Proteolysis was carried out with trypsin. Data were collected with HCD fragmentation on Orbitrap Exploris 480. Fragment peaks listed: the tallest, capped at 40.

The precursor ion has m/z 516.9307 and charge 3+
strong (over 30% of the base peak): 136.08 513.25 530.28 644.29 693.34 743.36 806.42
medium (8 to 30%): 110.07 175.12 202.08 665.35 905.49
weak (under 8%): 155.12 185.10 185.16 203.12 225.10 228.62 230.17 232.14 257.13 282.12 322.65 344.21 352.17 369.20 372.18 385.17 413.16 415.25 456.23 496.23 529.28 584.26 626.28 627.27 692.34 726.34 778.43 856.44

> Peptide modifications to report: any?
Yes, it carries a TMT 6/10/11-plex tag on the N-terminus.

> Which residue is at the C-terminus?
Arginine, R.

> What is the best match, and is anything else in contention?
- (tmt)-NADYIVMGSHGR	very strong

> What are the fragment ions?
  175.12 y1 +R
  232.14 y2 +G
  369.20 y3 +H
  185.10 y3^2
  456.23 y4 +S
  228.62 y4^2
  513.25 y5 +G
  257.13 y5^2
  644.29 y6 +M
  322.65 y6^2
  743.36 y7 +V
  372.18 y7^2
  856.44 y8 +I
  344.21 b1 +(tmt)-N
  415.25 b2 +A
  530.28 b3 +D
  693.34 b4 +Y
  806.42 b5 +I
  905.49 b6 +V
  352.17 y3-17
  496.23 y5-17
  626.28 y6-18
  627.27 y6-17
  726.34 y7-17
  665.35 a4
  778.43 a5
  225.10 internal-SH
  282.12 internal-GSH
  413.16 internal-MGSH
  110.07 immonium H
  136.08 immonium Y
  230.17 intact tag

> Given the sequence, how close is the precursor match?
By calculation the m/z is 516.9312, which means an error of -1.0 ppm.

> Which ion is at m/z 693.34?
The m/z 693.34 peak is b4, meaning the first 4 residues (NADY), charge 1+.